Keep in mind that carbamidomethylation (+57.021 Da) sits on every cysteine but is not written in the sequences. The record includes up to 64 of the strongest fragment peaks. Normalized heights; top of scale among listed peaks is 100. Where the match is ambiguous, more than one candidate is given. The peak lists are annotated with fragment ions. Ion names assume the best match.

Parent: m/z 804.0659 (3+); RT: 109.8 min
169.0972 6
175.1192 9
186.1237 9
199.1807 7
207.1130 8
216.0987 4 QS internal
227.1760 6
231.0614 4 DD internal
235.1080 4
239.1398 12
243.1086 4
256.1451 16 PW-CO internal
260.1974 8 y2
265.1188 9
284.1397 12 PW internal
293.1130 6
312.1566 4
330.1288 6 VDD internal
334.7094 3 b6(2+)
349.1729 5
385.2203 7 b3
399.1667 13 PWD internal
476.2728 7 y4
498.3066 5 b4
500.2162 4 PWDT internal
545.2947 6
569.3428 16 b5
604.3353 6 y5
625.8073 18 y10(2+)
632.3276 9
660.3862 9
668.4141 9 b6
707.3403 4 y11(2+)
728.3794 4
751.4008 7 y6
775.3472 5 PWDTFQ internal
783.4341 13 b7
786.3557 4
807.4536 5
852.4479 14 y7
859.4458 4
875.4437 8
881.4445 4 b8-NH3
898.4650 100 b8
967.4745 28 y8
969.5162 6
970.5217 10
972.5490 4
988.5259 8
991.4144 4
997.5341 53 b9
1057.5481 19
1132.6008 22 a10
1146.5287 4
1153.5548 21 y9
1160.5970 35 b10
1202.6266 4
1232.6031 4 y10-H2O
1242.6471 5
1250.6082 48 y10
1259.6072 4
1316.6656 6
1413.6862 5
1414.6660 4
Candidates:
* RLDIAVDDVYPWDTFQSELK (very high)
Formula: C110H164N26O35
Theoretical neutral mass: 2409.1852 Da
Mass error: -3.9 ppm
Share of listed intensity explained: 69%
Order not fixed by the main ion series: R1-D3, S17-E18, L19-K20

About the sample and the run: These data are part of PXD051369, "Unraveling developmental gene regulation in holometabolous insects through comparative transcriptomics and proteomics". Sample origin: Bombyx mori. Recorded for this sample: material: whole animal; time: egg, freshly laid (white); stage: egg. Proteins were cut into peptides with trypsin. How were the spectra acquired? On Orbitrap Exploris 480, using HCD.